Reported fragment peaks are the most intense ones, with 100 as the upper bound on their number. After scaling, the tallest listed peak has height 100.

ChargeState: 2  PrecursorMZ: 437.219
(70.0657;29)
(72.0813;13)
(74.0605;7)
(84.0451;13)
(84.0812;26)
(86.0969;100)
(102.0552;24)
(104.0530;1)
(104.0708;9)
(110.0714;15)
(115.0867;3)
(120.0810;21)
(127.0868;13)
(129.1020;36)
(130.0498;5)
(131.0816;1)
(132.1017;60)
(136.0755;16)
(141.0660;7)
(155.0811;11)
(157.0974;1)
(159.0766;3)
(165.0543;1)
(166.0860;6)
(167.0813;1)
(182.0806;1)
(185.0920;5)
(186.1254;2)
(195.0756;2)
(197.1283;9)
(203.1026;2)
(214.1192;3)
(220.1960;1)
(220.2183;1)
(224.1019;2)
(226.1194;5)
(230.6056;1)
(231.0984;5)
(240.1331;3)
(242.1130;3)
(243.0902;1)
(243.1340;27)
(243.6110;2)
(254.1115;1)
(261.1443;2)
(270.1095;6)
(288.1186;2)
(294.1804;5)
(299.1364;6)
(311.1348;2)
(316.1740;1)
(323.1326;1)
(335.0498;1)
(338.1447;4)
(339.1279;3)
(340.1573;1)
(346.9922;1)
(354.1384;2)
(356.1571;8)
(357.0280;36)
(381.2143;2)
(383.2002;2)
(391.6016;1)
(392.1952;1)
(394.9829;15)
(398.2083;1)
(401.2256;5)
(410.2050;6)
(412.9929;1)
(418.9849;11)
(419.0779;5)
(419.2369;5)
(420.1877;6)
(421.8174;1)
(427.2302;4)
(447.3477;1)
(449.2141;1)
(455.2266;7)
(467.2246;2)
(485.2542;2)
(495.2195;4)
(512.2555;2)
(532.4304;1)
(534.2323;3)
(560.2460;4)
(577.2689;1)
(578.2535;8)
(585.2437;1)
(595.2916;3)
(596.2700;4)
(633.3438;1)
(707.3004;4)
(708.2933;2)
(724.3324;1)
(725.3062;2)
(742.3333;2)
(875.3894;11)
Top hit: GPSNVGTEL
Confidence: confident, 99%
Calculated mass: 872.4240 Da | Bond coverage: 6 of 8 | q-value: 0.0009 | Protein match: Roquin-2 (RC3H2, Q9HBD1) | Position in protein: 564-572 | Precursor neutral mass: 872.423 Da
Fragment matches:
86.0969  immonium L/I
132.1017  y1+
129.1020  internal VG-CO
70.0657  immonium P
243.1340  y2-H2O+
102.0552  immonium E
72.0813  immonium V
84.0451  immonium E-H2O
127.0868  a2+
155.0811  b2+
356.1571  b4+
74.0605  immonium T
141.0660  internal GT-H2O
455.2266  b5+
270.1095  internal GTE-H2O
299.1364  internal PSN
185.0920  internal PS
231.0984  internal TE
495.2195  b6-NH3+
427.2302  a5+
596.2700  b7-NH3+
338.1447  b4-H2O+
159.0766  internal GT
214.1192  a3+
242.1130  b3+
595.2916  b7-H2O+
339.1279  b4-NH3+
261.1443  y2+
203.1026  internal TE-CO
725.3062  b8-NH3+
288.1186  internal GTE
742.3333  b8+
224.1019  b3-H2O+
724.3324  b8-H2O+
131.0816  internal GT-CO
167.0813  internal PS-H2O
157.0974  internal VG

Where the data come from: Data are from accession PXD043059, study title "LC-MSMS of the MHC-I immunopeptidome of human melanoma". In terms of species, the sample is from Homo sapiens. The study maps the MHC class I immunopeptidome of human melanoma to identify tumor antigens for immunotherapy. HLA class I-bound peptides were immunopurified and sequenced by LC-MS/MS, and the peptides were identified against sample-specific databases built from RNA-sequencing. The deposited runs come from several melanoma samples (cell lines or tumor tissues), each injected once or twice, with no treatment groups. Sample conditions: extract: MHC class I immunoprecipitated peptides. Enzyme field: none; sample not digested. Instrument | orbitrap.